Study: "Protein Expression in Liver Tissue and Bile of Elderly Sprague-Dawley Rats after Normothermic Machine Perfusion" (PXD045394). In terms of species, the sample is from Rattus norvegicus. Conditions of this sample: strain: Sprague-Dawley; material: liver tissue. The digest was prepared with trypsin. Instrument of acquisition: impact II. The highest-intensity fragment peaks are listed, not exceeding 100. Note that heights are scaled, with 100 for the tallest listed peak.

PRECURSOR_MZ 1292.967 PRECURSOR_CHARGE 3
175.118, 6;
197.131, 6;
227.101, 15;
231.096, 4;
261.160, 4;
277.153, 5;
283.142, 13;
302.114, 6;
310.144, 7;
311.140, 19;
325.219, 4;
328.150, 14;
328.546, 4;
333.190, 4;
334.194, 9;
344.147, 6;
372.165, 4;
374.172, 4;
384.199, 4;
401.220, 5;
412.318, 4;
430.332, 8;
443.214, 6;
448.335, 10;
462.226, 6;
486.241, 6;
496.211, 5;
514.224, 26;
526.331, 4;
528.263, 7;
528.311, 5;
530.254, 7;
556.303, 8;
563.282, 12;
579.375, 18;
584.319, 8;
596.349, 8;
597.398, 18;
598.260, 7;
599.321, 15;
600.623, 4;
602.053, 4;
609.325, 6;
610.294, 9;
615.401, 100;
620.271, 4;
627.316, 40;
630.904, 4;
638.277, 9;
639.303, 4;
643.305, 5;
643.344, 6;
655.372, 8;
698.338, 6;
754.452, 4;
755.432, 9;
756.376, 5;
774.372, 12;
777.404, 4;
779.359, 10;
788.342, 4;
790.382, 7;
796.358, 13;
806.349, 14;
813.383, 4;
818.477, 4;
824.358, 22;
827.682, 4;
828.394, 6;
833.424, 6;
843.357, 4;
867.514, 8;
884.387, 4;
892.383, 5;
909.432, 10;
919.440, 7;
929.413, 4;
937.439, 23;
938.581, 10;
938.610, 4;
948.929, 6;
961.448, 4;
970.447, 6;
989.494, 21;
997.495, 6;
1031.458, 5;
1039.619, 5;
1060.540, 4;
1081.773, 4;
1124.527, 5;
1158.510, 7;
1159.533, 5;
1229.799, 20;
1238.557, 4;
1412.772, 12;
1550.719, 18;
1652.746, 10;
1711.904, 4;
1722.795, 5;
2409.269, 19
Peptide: YFPETWIWDMVPLDLSGDGELPVKVPDTITEWK
Posterior probability: 0.90
Formula: C183H266N38O53S; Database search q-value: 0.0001; Observed mass: 3875.879 Da
Fragment assignments: a_2 (283.142) | b_2 (311.140) | int. PVK (325.219) | int. PET (328.150) | y_2 (333.190) | int. FPE (374.172) | int. TWI (401.220) | y_3 (462.226) | y_8-18^2 (486.241) | int. PETW (514.224) | int. PDTIT (528.263) | y_4 (563.282) | b_5-18 (620.271) | b_5 (638.277) | y_6 (777.404) | a_6 (796.358) | b_6-18 (806.349) | b_6 (824.358) | b_7-18 (919.440) | b_7 (937.439) | y_8 (989.494) | b_9 (1238.557) | y_12 (1412.772) | y_15 (1711.904) | y_22 (2409.269)